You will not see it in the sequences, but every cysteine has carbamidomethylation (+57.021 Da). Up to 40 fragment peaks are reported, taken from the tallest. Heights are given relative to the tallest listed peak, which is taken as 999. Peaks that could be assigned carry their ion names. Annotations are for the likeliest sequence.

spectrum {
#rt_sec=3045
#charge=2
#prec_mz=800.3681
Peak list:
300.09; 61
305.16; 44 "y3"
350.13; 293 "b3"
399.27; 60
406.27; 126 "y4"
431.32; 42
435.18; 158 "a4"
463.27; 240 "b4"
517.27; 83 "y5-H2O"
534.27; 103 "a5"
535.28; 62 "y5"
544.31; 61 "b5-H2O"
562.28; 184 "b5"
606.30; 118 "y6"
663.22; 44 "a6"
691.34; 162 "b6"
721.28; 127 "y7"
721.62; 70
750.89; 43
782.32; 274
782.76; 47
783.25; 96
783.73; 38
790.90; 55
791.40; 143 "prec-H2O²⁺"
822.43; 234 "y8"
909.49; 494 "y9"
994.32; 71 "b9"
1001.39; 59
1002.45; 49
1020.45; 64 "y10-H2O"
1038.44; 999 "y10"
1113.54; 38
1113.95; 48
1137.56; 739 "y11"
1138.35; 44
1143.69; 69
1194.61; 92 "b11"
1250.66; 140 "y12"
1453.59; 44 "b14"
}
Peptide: YGEIVESTDAETGTK, 0.99
Modified residues: none
Precursor mass error: -5.9 ppm
Explained intensity: 82%
Protein: Uncharacterized protein (AB1Y20_006771, A0AB34J1B5)
Protein positions: 505-519
Organism: Prymnesium parvum
Measured neutral mass: 1598.722 Da

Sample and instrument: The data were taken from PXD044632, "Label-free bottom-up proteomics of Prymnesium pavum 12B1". Sample from Prymnesium parvum. Recorded for this sample: strain: 12B1; material: lyophilized cell pellet; extract: tryptic peptides (urea/SDS lysate). Proteins were digested with trypsin. Fragmentation by CID; spectra measured on Orbitrap Fusion. Expect fragment mass errors of up to 0.5 m/z.